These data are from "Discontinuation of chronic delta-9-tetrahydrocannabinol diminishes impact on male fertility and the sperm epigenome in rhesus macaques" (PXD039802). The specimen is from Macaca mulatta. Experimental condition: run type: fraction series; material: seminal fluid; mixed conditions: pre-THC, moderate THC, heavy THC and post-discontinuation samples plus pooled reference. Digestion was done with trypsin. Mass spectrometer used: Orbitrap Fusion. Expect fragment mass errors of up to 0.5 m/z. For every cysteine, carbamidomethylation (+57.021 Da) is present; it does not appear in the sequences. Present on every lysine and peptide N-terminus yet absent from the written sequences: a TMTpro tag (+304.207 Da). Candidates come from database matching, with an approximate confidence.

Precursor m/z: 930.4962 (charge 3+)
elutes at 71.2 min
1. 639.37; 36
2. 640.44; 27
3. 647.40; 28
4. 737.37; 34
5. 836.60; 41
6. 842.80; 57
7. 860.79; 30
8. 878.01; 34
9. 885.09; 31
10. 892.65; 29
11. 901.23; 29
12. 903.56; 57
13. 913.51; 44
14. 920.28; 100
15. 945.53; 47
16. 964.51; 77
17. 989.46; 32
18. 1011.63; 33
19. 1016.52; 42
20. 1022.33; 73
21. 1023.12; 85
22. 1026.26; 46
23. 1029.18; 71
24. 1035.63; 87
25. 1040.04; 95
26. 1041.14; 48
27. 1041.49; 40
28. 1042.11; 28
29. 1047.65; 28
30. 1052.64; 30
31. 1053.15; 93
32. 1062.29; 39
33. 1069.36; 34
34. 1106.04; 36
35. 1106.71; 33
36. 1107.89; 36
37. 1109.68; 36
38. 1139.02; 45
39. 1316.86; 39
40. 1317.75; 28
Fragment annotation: {"y4": 836.60, "y6 +GA": 964.51, "y7 +A": 1035.63, "y8 +A": 1106.71, "y10 +PL": 1316.86, "b4": 647.40, "b11 2+": 737.37, "b13 2+ +PL": 842.80, "b14 2+ +A": 878.01, "b15 2+ +A": 913.51, "b18 2+ +GAQ": 1041.49, "b19 2+ +Q": 1106.04, "y10 isotope": 1317.75}
Best match: VAGDHVDLTTCPLAAGAQQEK (high)
Chemical formula: C107[13C]14H199N29[15N]4O39S; Theoretical neutral mass: 2788.4675 Da; Precursor error: -0.3 ppm; Explained intensity: 31%; Cleavages seen: 8 of 20; Neutral mass: 2788.467 Da; Stretches of unproven order: V1-D4, H5-C11, P12-L13, G16-A17, E20-K21